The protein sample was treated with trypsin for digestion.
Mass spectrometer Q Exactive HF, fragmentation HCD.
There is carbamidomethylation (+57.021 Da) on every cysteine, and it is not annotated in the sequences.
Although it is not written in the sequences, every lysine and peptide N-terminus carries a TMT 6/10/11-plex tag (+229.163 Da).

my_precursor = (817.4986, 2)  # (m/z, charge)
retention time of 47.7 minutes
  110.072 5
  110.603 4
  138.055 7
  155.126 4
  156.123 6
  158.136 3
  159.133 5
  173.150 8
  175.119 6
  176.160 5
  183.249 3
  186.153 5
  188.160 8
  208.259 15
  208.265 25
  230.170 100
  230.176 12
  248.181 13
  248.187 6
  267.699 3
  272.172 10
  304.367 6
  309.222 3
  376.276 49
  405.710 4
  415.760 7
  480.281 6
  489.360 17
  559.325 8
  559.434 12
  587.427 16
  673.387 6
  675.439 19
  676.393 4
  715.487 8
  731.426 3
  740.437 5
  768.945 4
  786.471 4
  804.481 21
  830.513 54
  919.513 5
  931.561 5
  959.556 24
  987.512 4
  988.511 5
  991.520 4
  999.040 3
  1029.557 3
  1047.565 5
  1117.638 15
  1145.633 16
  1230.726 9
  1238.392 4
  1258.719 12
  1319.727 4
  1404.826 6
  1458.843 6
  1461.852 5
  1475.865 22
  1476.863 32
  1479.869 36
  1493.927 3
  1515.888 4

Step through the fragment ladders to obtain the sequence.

A neutral mass of 1632.983 Da follows from the precursor at m/z 817.4986 with charge 2+.

In the y series, reading runs from the C-terminus and begins at water plus a proton (19.018):
y1 376.276: +357.258 = K(+229.16)
y2 489.360: +113.084 = L/I
y3 675.439: +186.079 = W
y4 804.481: +129.042 = E
y5 919.513: +115.032 = D
y6 1047.565: +128.052 = Q
From the last y ion to the whole peptide (MH+): 586.42 = K(+229.16) with the terminal +229.16

Here is the b series, read from the N-terminus and starting from a proton (1.007):
b1 587.427: +586.420 = K(+229.16) with the terminal +229.16
b2 715.487: +128.060 = Q
b3 830.513: +115.026 = D
b4 959.556: +129.043 = E
b5 1145.633: +186.077 = W
b6 1258.719: +113.086 = L/I
Remaining mass between the last b ion and MH+ - H2O: 357.26 = K(+229.16)

For the matched peptide, KQDEWIK, the calculated mass is 1632.981 Da. Telling L from I takes more than these masses.

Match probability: 0.99
Assignments:
230.170 → whole tag
376.276 → y1
480.281 → b4++
489.360 → y2
559.434 → a1
587.427 → b1
675.439 → y3
715.487 → b2
786.471 → y4-H2O
804.481 → y4
830.513 → b3
919.513 → y5
931.561 → a4
959.556 → b4
1029.557 → y6-H2O
1047.565 → y6
1117.638 → a5
1145.633 → b5
1230.726 → a6
1258.719 → b6